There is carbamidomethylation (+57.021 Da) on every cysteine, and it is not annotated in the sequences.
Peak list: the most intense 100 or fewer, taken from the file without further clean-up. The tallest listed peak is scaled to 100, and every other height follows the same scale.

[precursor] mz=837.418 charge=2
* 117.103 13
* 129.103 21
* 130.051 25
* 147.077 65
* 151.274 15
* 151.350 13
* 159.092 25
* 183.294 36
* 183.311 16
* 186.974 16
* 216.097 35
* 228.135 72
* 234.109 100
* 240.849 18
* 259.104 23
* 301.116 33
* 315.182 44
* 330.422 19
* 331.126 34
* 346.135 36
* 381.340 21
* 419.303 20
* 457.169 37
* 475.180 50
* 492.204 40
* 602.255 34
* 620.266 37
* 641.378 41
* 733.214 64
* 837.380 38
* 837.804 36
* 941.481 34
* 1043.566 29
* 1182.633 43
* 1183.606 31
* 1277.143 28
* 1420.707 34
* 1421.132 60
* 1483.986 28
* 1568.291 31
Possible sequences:
* VQWKVDNALQSGNSQ, high
Modified residues: none
Calculated monoisotopic mass: 1672.8169 Da
Bond coverage: 7 of 14
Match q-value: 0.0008
Measured neutral mass: 1672.821 Da
Peak annotations: y1-NH3 (130.05), y1 (147.08), imm. W (159.09), y2-H2O (216.10), b2 (228.14), y2 (234.11), internal SGN (259.10), internal DNA (301.12), internal WK (315.18), y3-NH3 (331.13), internal SGNS (346.14), y5-NH3 (475.18), y5 (492.20), y6-H2O (602.26), y6 (620.27), b5 (641.38), b8 (941.48), b10 (1182.63)

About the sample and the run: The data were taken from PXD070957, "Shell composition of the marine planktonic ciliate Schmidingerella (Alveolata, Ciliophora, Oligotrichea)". About 500–700 shells per sample digested in TEAB with proteinase K plus trypsin, proteinase K alone, or elastase; C18 tip cleanup; nanoUHPLC on an Aurora C18 column; Q Exactive HCD data-dependent acquisition at three scan ranges. Conditions of this sample: organism: Schmidingerella; strain: SPMC 176; material: shells; medium: artificial seawater with f/2 medium, fed Heterocapsa triquetra and Isochrysis galbana; extract: proteinase K then trypsin digest. Protein cleavage by trypsin. Which instrument and fragmentation? Q Exactive and HCD.